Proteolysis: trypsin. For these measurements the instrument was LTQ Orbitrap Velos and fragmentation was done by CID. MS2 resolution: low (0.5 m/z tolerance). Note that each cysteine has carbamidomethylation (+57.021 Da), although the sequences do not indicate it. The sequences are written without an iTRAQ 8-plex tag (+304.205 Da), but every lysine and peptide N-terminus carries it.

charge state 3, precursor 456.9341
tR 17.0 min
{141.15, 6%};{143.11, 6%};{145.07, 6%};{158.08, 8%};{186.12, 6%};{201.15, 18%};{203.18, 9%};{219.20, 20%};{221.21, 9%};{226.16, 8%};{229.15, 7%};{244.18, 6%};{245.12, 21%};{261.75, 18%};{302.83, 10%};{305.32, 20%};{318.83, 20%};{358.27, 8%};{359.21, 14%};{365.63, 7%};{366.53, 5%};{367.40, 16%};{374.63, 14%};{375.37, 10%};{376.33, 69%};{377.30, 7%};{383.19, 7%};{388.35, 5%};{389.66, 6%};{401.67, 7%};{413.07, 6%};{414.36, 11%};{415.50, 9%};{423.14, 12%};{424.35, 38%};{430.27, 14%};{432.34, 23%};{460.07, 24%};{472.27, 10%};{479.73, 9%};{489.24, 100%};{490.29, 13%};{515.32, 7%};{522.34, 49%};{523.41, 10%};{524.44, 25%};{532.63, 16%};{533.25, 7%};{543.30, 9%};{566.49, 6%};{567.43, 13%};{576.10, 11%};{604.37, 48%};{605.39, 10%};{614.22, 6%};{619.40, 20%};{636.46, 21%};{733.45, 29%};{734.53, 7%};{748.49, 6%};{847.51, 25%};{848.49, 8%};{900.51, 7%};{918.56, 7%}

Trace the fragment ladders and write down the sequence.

The precursor m/z of 456.9341 at charge 3+ translates to a neutral mass of 1367.780 Da.

b series, reading in from the N-terminus, initial value a proton (1.007):
b1 376.33: +375.32 = A with the terminal +304.21
b2 489.24: +112.91 = L/I
b3 604.37: +115.13 = D
b4 733.45: +129.08 = E
b5 847.51: +114.06 = N
b6 918.56: +71.05 = A
Whole peptide (MH+, less water) minus the last b ion: 432.22 = K(+304.21)

It matches ALDENAK, which is 1367.787 Da by calculation. The steps do not tell L from I, so the letters chosen there are not shown by the ladders.

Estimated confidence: firm, 99%
Peak annotations:
mz,ion
226.16,y1²⁺
261.75,y2²⁺
318.83,y3²⁺
358.27,b4-H2O²⁺
367.40,b4²⁺
376.33,b1
377.30,b1 13C
383.19,y4²⁺
424.35,b5²⁺
460.07,b6²⁺
489.24,b2
490.29,b2 13C
522.34,y2
523.41,y2 13C
604.37,b3
605.39,b3 13C
619.40,y3-NH3
636.46,y3
733.45,b4
734.53,b4 13C
748.49,y4-NH3
847.51,b5
848.49,b5 13C
900.51,b6-H2O
918.56,b6